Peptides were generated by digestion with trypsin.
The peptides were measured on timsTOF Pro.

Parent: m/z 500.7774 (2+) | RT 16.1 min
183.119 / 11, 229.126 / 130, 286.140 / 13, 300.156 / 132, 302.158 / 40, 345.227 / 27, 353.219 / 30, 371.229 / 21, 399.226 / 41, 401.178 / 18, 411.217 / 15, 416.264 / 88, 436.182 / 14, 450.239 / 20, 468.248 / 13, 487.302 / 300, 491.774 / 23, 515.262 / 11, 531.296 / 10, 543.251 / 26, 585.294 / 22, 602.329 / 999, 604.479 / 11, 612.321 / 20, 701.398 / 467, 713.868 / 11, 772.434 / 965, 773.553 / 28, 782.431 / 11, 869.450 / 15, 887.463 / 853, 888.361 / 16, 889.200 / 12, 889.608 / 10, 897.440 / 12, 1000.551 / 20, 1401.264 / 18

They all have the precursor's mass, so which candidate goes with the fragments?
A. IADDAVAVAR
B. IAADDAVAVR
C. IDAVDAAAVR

Answer C: IDAVDAAAVR. Matched b and y ions: 6 for A, 2 for B and 10 for C.

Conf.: confident
Peak annotations:
m/z 345.227: y3
m/z 416.264: y4
m/z 487.302: y5
m/z 602.329: y6
m/z 701.398: y7
m/z 772.434: y8
m/z 887.463: y9
m/z 300.156: b3
m/z 399.226: b4
m/z 585.294: b6
m/z 869.450: y9-H2O
m/z 371.229: a4
m/z 491.774: parent-H2O^2
m/z 1000.551: parent
m/z 286.140: int. DAV